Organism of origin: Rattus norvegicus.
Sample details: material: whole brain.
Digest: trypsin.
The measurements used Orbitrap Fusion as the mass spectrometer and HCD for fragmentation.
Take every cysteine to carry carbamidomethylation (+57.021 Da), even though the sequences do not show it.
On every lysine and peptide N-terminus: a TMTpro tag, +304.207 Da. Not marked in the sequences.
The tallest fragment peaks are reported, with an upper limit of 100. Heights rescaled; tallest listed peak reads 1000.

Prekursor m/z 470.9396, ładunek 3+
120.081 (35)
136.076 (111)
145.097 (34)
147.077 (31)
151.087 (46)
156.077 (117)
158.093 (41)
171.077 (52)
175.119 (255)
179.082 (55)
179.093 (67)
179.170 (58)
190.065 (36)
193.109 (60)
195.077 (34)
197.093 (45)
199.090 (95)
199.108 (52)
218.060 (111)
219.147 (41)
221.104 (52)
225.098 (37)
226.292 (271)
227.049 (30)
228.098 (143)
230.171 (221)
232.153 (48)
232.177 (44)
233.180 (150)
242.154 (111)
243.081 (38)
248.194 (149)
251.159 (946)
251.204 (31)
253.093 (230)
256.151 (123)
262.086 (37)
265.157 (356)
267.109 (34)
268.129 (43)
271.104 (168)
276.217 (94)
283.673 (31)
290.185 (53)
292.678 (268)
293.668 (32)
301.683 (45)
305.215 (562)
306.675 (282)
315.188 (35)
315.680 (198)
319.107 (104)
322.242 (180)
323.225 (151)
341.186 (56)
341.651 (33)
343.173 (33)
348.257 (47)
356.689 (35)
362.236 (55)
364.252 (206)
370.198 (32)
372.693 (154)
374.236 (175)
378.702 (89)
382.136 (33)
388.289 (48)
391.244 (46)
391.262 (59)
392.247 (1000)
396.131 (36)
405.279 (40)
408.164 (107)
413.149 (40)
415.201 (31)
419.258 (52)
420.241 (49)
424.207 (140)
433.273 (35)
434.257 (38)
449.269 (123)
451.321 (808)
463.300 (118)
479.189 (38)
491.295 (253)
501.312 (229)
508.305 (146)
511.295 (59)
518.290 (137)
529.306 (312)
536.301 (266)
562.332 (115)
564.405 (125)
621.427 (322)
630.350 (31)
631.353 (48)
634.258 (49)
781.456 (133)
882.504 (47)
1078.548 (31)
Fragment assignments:
451.321  y1
564.405  y2
621.427  y3
781.456  y4
882.504  y5
392.247  b1
529.306  b2
265.157  b2(2+)
630.350  b3
315.680  b3(2+)
424.207  b5(2+)
511.295  b2-H2O
256.151  b2-H2O(2+)
306.675  b3-H2O(2+)
415.201  b5-H2O(2+)
364.252  a1
501.312  a2
319.107  int. TCG
305.215  tag ion
Rank 1: SHTCGLK
Certainty: 0.99
Not ruled out: none
Modifications: only the fixed ones
Formula: C48[13C]14H105N13[15N]4O17S
Share of listed intensity explained: 40%
Cleavages seen: 6 of 6
Protein: SLIT and NTRK-like family, member 4 (Slitrk4, A0A8I6AET5)
Residues: 697-703
Organism: Rattus norvegicus
Order not fixed by the main ion series: none